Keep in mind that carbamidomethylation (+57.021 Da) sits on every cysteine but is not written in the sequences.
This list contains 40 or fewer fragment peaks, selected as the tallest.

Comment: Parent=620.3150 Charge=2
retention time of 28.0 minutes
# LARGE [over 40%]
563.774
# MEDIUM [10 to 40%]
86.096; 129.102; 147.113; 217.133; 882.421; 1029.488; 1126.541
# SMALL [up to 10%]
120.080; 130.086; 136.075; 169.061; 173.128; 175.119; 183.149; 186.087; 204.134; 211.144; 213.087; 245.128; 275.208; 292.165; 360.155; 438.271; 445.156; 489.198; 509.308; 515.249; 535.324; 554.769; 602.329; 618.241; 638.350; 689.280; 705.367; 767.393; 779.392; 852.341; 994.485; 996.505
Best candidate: IPFDEEAYKK (99%)
Mods: none
Formula: C58H86N12O18
Mass error: -2.3 ppm
Intensity explained: 88%
Bond coverage: 9 of 9
Neutral mass: 1238.615 Da
Stretches of unproven order: none
Peak annotations:
147.113 → y(1) +K
275.208 → y(2) +K
438.271 → y(3) +Y
509.308 → y(4) +A
638.350 → y(5) +E
767.393 → y(6) +E
882.421 → y(7) +D
1029.488 → y(8) +F
515.249 → y(8)²⁺
1126.541 → y(9) +P
563.774 → y(9)²⁺
211.144 → b(2) +IP
129.102 → y(1)-H2O
130.086 → y(1)-NH3
554.769 → y(9)-H2O²⁺
183.149 → a(2)
217.133 → int(PF-CO)
245.128 → int(PF)
292.165 → int(YK)
360.155 → int(PFD)
445.156 → int(DEEA)
489.198 → int(PFDE)
618.241 → int(PFDEE)
689.280 → int(PFDEEA)
86.096 → imm L/I
120.080 → imm F
136.075 → imm Y

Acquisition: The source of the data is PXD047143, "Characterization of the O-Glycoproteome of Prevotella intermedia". Source species: Prevotella intermedia ATCC 25611 = DSM 20706. Sample details: strain: ATCC 25611. The digesting enzyme was trypsin. Run on Orbitrap Fusion Lumos.